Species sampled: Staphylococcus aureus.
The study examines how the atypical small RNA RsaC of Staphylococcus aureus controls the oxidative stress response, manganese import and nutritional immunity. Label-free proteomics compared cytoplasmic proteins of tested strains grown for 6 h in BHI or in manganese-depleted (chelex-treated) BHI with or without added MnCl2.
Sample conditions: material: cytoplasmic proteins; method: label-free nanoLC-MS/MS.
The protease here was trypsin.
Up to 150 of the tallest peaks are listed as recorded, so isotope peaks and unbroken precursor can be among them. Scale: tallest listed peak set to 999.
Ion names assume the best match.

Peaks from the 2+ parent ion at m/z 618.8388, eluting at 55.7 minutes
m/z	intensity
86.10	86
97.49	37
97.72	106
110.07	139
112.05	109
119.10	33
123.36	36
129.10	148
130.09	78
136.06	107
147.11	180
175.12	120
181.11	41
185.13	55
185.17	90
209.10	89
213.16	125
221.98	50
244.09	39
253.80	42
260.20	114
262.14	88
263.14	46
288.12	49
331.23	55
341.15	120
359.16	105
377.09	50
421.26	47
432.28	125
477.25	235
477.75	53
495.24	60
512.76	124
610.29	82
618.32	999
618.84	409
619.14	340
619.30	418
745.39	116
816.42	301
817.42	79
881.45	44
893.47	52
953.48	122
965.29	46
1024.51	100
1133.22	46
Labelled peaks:
175.12  y1
745.39  y6
816.42  y7
953.48  y8
477.25  y8++
1024.51  y9
512.76  y9++
213.16  b2
421.26  b4
185.17  a2
618.84  parent++
181.11  internal-AH-CO
185.13  internal-LA
209.10  internal-AH
86.10  immonium L/I
110.07  immonium H
477.75  y8++ M+1
817.42  y7 M+1
Ranking:
* VLAHAQEEAIR (0.99)
Monoisotopic mass: 1235.6622 Da
Precursor mass error: +0.7 ppm
Bonds covered: 5 of 10
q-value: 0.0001
Organism: Staphylococcus aureus
Residues whose order the peaks leave open: V1-L2, Q6-I10